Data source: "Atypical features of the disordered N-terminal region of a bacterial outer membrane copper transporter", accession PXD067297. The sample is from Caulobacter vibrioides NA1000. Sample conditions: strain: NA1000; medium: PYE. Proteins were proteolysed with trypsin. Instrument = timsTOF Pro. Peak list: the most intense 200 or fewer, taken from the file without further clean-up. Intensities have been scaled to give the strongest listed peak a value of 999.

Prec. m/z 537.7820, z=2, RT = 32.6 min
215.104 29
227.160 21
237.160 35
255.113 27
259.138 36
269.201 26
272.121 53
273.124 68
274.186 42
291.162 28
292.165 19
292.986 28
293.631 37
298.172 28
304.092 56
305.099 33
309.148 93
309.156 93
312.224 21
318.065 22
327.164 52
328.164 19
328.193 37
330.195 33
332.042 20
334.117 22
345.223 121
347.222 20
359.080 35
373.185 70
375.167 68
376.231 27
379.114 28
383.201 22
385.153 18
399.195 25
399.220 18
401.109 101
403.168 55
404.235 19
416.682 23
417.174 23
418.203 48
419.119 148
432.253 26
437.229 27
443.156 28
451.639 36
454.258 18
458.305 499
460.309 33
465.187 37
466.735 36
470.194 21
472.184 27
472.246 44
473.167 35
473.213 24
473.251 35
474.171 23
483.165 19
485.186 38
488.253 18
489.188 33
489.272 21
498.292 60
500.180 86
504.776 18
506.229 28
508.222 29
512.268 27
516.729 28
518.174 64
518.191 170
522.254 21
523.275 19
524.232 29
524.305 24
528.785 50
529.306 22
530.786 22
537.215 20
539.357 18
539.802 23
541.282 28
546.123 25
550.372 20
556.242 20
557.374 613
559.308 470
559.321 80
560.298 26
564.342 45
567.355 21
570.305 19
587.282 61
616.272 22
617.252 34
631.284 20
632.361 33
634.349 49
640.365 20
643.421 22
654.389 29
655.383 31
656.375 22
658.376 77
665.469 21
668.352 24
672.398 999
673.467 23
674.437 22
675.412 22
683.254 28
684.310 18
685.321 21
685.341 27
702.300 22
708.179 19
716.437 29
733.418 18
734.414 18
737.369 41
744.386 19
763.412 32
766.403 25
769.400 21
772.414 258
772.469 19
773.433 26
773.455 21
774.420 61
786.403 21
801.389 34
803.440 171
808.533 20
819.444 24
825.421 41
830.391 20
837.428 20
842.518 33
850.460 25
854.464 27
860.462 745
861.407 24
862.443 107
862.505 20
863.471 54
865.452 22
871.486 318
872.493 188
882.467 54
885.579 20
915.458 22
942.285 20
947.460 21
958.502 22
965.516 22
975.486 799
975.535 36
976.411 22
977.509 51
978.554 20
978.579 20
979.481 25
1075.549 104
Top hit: VDGMDVIAVR
Probability: 99%
Theoretical neutral mass: 1073.5539 Da; Matched intensity: 46%; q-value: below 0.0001; Source protein: Pyruvate dehydrogenase E1 component subunit alpha (pdhA, A0A0H3C8U6); Location: 225-234; Species: Caulobacter vibrioides; Neutral mass: 1073.549 Da
Fragment annotation: 672.398 y6+, 975.486 y9+, 860.462 y8+, 557.374 y5+, 458.305 y4+, 803.440 y7+, 518.191 b5+, 419.119 int(DGMD), 345.223 y3+, 500.180 b5-H2O+, 375.167 a4+, 304.092 int(DGM), 403.168 b4+, 272.121 b3+, 274.186 y2+, 328.193 y3-NH3+, 617.252 b6+, 655.383 y6-NH3+, 215.104 b2+, 654.389 y6-H2O+, 786.403 y7-NH3+, 385.153 b4-H2O+, 399.220 int(DVIA), 488.253 y9++